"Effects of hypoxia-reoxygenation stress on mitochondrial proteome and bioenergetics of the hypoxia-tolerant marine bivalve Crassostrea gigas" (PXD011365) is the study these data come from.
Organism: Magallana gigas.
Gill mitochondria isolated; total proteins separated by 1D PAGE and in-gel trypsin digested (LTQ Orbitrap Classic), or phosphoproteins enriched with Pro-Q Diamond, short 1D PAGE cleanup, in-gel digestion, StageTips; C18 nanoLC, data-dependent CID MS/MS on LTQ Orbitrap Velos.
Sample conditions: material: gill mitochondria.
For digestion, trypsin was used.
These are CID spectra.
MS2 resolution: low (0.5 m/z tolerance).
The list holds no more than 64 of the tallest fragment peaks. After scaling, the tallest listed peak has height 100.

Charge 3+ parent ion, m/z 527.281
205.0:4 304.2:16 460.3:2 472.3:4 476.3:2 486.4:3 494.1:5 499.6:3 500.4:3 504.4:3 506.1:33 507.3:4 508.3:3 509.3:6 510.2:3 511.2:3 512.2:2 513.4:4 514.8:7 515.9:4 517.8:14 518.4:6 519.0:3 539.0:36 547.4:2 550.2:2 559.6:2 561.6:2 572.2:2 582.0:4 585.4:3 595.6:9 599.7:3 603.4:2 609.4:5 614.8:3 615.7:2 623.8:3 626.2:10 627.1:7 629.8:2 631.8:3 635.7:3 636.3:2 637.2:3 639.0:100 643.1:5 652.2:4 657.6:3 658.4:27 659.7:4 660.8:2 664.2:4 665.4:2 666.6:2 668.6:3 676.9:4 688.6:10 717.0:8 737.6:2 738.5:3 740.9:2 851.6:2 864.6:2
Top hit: M[+15.9949]GVSLPQIEHPLSR (almost certain)
Molecular formula: C68H114N20O21S; Bonds covered: 8 of 13; Precursor neutral mass: 1578.821 Da
Assigned peaks:
b2 205.0
b3 304.2
y4 472.3
b5 504.4
y9^2 539.0
y10^2 595.6
y5 609.4
y11^2 639.0
y12^2 688.6
y6 738.5
y7 851.6